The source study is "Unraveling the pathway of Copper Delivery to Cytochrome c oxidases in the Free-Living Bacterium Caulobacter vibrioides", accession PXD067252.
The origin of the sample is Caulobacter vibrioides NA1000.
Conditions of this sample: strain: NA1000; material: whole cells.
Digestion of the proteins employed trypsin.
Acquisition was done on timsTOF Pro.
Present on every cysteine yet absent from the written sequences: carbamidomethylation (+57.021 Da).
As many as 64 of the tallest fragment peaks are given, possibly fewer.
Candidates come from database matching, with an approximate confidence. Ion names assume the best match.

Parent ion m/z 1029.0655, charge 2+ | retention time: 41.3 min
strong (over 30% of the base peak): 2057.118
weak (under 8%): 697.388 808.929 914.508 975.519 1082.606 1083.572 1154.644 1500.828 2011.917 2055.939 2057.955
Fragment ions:
914.508 → y8
1082.606 → y10
1500.828 → y14
975.519 → b9
2057.118 → parent
Candidate peptides: {"TNLIDPIHAPAPPAVFEVR": "low, 60%"}